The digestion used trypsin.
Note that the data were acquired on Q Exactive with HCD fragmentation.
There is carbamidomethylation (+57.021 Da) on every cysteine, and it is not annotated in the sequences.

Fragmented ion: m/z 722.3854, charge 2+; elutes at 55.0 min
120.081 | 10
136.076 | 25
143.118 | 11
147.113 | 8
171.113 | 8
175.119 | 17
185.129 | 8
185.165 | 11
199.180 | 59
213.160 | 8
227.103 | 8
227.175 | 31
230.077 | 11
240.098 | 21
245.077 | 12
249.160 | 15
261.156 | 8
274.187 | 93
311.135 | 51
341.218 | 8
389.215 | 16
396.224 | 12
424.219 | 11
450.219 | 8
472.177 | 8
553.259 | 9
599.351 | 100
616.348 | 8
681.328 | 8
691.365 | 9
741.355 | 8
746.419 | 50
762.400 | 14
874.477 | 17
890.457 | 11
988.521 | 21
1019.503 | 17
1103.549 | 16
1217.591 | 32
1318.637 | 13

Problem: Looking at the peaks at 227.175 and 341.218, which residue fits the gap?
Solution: The match is asparagine (N): gap 114.043, residue mass 114.043.

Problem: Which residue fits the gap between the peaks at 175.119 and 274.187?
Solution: Gap: 99.068 | Match: valine (V) | Residue mass: 99.068

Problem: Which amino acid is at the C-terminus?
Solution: That is arginine (R).

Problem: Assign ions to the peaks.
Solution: imm(F) = 120.081, y_1 = 175.119, a_2 = 199.180, b_2 = 227.175, ND internal = 230.077, y_2 = 274.187, b_3 = 341.218, y_3 = 389.215, NDNQ internal = 472.177, b_5-NH3 = 553.259, y_5 = 599.351, y_6 = 746.419, y_7 = 874.477, y_8 = 988.521, y_9 = 1103.549, y_10 = 1217.591

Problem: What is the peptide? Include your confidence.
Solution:
1. LLNDNQFPLDVR - 99%

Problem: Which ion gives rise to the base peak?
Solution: Peak m/z 599.351 -> y_5: the last 5 residues (PLDVR), charge 1+.

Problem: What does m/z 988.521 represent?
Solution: The signal at m/z 988.521 is annotated y_8: the last 8 residues (NQFPLDVR), charge 1+.